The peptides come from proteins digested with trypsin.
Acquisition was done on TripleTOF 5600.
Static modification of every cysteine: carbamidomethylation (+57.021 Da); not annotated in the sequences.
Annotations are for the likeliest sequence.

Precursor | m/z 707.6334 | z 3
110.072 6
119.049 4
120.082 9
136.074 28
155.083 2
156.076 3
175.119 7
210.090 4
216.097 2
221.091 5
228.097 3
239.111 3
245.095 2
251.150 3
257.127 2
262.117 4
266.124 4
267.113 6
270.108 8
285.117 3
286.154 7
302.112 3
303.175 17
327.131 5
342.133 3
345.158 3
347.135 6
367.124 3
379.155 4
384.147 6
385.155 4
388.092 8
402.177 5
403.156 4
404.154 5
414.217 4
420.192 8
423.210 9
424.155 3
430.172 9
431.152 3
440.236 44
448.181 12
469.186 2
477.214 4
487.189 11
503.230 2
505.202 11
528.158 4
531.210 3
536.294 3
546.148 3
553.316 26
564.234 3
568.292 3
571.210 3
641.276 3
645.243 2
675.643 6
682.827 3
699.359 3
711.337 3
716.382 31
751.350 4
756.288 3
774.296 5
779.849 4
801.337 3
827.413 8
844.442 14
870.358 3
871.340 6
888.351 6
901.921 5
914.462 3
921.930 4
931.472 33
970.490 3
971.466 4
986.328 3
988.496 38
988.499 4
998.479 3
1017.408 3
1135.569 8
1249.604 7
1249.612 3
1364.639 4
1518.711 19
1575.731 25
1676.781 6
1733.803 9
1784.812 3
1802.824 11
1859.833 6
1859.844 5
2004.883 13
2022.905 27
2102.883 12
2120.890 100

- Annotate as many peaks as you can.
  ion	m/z
y1 +R	175.119
y2 +Q	303.175
y3 +H	440.236
y4 +L	553.316
y5 +Y	716.382
y6 +Q	844.442
y7 +S	931.472
y8 +G	988.496
y9 +F	1135.569
y9(2+)	568.292
y10 +N	1249.604
y11 +D	1364.639
y11(2+)	682.827
y12(2+) +G	711.337
y13 +P	1518.711
y14 +G	1575.731
y15 +T	1676.781
y16 +G	1733.803
b2 +YG	221.091
b3 +S[+79.9663]	388.092
b10	986.328
y2-NH3	286.154
y3-NH3	423.210
y4-NH3	536.294
y5-NH3	699.359
y6-NH3	827.413
y6-NH3(2+)	414.217
y7-NH3	914.462
y8-H2O	970.490
y8-NH3	971.466
y13-NH3(2+)	751.350
y14-NH3(2+)	779.849
y17-H3PO4	1802.824
y17-H3PO4(2+)	901.921
y18-H3PO4	1859.844
b4-H3PO4	347.135
b5-H3PO4	448.181
b5-H2O	528.158
b6-H3PO4	505.202
b9-H3PO4	774.296
b10-H3PO4	888.351
parent	2120.890
int GP	155.083
int SQ	216.097
int LH	251.150
int NF	262.117
int HQ	266.124
int PGD	270.108
int GPGD	327.131
H immonium	110.072
F immonium	120.082
Y immonium	136.074

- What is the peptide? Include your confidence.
  - YGS[+79.9663]GTGPGDNFGSQYLHQR (confident)

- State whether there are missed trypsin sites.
  No.

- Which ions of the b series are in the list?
  b2, b3 and b10.

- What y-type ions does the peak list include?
  y1, y2, y3, y4, y5, y6, y7, y8, y9, y10, y11, y12, y13, y14, y15 and y16.